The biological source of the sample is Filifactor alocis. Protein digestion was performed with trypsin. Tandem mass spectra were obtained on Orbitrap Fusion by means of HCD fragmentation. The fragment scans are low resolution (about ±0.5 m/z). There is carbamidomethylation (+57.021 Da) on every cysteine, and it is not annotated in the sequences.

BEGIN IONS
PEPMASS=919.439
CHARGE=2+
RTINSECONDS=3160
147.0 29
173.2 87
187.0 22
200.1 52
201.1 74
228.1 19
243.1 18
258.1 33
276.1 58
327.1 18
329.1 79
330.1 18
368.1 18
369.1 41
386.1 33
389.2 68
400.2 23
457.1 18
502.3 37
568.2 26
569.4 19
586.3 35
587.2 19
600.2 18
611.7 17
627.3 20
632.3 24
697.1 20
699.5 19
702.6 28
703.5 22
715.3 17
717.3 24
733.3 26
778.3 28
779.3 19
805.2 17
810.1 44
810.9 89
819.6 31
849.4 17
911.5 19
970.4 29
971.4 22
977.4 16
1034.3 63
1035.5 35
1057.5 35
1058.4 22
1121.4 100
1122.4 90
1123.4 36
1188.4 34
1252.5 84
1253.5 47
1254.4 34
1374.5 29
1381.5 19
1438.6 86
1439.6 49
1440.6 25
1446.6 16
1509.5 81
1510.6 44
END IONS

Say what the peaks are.
147.0 y1
173.2 a2
201.1 b2
276.1 y2
329.1 b3
389.2 y3
400.2 b4
457.1 b5
502.3 y4
568.2 b6-H2O
586.3 b6
717.3 b7
819.6 y15^2+
849.4 y7
977.4 y8
1034.3 y9
1035.5 y9 isotope
1121.4 y10
1122.4 y10 isotope
1252.5 y11
1253.5 y11 isotope
1381.5 y12
1438.6 y13
1439.6 y13 isotope
1509.5 y14
1510.6 y14 isotope

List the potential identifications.
TVQAGEMSGQM(+15.99)AEIIEK
Estimated probability: 99%